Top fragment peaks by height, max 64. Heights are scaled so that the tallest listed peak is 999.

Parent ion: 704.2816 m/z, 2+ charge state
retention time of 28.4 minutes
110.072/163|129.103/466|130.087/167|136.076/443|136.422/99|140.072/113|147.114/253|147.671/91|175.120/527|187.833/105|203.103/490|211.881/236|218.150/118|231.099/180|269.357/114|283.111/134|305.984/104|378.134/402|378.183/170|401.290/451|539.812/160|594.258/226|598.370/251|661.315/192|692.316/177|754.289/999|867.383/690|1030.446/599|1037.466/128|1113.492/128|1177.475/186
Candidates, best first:
1) TEM(ox)YLC(cam)SEC(cam)AK (confidence 99%)
Error: -2.1 ppm
Bonds covered: 8 of 10
Protein match: Activator of protein kinase McsB (mcsA, Q18CA7)
Position in protein: 24-34
Identified fragments:
129.103: y1-H2O
130.087: y1-NH3
136.076: imm Y
147.114: y1
203.103: a2
218.150: y2
231.099: b2
378.134: b3
378.183: y3
594.258: y5
754.289: y6
867.383: y7
1030.446: y8
1177.475: y9

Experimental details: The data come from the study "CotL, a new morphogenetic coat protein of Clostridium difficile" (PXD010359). The material is from Clostridioides difficile 630. Experimental condition: strain: 630; material: spores; extract: total spore proteins, urea 8 M. The digestion used trypsin. Instrument: Q Exactive HF, HCD.